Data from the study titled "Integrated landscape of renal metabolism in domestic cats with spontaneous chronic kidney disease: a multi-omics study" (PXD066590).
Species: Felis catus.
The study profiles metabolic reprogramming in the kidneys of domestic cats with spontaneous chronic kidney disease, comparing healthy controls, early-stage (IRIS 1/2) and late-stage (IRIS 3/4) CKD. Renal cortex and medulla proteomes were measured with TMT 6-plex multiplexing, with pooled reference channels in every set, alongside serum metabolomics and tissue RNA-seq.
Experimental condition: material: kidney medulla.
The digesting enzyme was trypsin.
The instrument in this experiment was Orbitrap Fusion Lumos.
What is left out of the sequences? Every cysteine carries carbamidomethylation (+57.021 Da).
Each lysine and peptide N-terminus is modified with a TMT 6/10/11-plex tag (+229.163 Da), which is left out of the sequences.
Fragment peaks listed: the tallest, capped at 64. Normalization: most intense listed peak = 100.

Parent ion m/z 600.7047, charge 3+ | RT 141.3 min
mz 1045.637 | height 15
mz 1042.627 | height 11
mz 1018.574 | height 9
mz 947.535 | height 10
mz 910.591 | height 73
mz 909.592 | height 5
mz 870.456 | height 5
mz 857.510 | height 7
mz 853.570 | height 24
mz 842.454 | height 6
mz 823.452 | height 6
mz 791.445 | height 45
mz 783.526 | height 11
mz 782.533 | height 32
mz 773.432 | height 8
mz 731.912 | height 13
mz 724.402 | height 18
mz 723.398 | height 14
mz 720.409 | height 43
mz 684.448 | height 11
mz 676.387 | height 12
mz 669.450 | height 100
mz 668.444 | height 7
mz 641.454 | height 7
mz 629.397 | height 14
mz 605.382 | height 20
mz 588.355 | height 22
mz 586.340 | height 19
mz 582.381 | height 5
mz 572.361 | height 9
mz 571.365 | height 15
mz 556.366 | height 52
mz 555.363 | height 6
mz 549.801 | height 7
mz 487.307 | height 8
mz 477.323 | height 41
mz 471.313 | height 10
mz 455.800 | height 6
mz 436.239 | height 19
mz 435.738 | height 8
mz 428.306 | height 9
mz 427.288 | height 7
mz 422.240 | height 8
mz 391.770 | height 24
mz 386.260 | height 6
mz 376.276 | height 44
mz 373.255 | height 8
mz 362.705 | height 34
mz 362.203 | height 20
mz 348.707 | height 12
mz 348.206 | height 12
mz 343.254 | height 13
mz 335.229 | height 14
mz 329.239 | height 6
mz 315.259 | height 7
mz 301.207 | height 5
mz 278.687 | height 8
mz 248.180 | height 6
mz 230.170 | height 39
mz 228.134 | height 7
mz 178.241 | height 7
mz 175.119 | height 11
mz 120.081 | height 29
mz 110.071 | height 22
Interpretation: VVQLLAGVADQTK
Probability correct: 0.99
Modifications: only the fixed ones
Molecular formula: C75[13C]8H144N18[15N]2O23
Calculated monoisotopic mass: 1799.0922 Da
Mass error: +0.0 ppm
Intensity explained: 53%
Backbone bonds with an ion: 12 of 12
Protein match: EF-hand domain-containing protein (SLC25A12, A0ABI7Z6T5)
Protein's organism: Felis catus
Observed mass: 1799.092 Da
Order not shown by the fragments: none
Marked peaks: 669.450 b4, 910.591 b7, 556.366 b3, 791.445 y5, 376.276 y1, 720.409 y4, 477.323 y2, 230.170 intact tag, 782.533 b5, 853.570 b6, 588.355 y3-NH3, 605.382 y3, 947.535 y7, 1018.574 y8, 428.306 b2, 773.432 y5-H2O, 641.454 a4, 228.134 int VQ, 329.239 b1